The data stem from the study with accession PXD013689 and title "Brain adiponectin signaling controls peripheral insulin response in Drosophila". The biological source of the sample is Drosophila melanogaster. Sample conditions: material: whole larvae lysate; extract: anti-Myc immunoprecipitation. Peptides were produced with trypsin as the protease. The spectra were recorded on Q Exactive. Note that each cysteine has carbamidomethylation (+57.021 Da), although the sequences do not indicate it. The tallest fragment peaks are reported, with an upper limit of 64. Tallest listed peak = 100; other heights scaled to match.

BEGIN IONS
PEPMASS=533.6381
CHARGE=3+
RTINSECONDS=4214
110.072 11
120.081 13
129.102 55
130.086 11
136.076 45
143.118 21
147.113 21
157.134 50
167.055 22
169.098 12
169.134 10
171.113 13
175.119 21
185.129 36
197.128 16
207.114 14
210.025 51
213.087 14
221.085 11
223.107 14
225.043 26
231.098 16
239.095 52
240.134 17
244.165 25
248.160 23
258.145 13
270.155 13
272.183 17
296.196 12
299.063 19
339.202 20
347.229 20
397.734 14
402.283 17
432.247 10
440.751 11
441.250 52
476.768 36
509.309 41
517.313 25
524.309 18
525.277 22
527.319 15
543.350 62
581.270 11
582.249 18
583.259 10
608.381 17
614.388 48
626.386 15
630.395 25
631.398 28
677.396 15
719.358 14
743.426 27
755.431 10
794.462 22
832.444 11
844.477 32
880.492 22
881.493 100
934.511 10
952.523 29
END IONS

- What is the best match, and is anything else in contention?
  EKVVAVETEAPVVTK
Estimated probability: 0.99

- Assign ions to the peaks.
  129.102 -> y1-18 | 130.086 -> y1-17 | 147.113 -> y1 | 240.134 -> b2-18 | 248.160 -> y2 | 258.145 -> b2 | 296.196 -> int. PVV | 339.202 -> b3-18 | 347.229 -> y3 | 509.309 -> b5-18 | 527.319 -> b5 | 543.350 -> y5 | 608.381 -> b6-18 | 614.388 -> y6 | 626.386 -> b6 | 743.426 -> y7 | 755.431 -> b7 | 844.477 -> y8
Probably mixed in: LASYLDKVR [z=2] - 175.119 -> y1 | 185.129 -> b2 | 402.283 -> y3 | 517.313 -> y4 | 630.395 -> y5 | 880.492 -> y7